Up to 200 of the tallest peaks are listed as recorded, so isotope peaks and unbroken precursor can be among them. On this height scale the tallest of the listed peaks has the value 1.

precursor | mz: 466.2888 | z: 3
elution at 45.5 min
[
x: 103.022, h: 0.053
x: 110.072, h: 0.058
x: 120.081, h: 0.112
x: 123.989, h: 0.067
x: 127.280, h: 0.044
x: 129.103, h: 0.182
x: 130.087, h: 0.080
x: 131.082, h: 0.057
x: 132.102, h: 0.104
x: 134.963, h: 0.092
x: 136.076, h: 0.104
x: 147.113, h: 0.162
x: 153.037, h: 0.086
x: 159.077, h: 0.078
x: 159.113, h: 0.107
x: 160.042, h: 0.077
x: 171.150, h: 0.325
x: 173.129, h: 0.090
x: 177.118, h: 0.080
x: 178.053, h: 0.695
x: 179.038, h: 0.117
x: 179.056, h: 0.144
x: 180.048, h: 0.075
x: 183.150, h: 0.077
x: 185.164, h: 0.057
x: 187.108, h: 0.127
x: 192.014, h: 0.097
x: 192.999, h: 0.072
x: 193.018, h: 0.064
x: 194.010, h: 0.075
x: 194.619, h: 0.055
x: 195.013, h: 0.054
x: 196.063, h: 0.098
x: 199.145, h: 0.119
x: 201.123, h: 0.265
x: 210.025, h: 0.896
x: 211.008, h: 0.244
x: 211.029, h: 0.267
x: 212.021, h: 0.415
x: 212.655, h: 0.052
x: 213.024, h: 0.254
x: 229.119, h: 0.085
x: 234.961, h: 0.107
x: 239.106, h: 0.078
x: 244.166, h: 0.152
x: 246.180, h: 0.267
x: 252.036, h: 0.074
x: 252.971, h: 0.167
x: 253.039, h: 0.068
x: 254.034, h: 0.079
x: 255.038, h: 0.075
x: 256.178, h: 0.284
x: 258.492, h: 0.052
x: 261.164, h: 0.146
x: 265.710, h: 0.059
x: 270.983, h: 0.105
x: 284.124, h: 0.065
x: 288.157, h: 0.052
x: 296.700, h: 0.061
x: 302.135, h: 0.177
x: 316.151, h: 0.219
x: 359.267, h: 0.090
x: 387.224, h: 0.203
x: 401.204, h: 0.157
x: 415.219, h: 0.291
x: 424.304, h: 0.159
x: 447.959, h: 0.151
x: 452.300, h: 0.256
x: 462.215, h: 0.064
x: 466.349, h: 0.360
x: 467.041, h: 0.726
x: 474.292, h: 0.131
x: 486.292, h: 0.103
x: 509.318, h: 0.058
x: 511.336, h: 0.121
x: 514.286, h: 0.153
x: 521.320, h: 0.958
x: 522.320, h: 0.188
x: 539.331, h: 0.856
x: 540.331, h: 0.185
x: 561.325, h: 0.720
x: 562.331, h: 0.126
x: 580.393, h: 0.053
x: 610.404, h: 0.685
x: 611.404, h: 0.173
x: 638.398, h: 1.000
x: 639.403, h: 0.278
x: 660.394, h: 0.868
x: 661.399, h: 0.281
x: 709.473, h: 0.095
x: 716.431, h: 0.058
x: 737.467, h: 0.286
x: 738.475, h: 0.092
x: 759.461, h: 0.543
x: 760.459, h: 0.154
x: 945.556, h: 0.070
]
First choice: RVPVSVVVSDIVK 0.99
Mods: none
Calculated monoisotopic mass: 1395.8449 Da
Intensity explained: 60%
Bond coverage: 11 of 12
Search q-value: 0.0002
Observed mass: 1395.845 Da
Residues the ladder does not order: R1-V2
Labelled peaks: 147.113 y1 | 246.180 y2 | 359.267 y3 | 474.292 y4 | 561.325 y5 | 660.394 y6 | 759.461 y7 | 945.556 y9 | 256.178 b2 | 177.118 b3 2+ | 452.300 b4 | 539.331 b5 | 638.398 b6 | 737.467 b7 | 129.103 y1-H2O | 130.087 y1-NH3 | 120.081 b2-NH3 2+ | 521.320 b5-H2O | 261.164 b5-H2O 2+ | 424.304 a4 | 511.336 a5 | 610.404 a6 | 709.473 a7 | 159.113 int. VS-CO | 171.150 int. VV-CO | 187.108 int. VS | 199.145 int. VV | 201.123 int. DI-CO | 229.119 int. DI | 284.124 int. VSD-H2O | 302.135 int. VSD | 316.151 int. SDI | 401.204 int. VVSD | 415.219 int. VSDI | 522.320 b5-H2O isotope | 540.331 b5 isotope | 562.331 y5 isotope | 611.404 a6 isotope | 639.403 b6 isotope | 661.399 y6 isotope | 738.475 b7 isotope | 760.459 y7 isotope

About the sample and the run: The peptides result from digestion with trypsin. Recorded with HCD fragmentation (instrument: Q Exactive).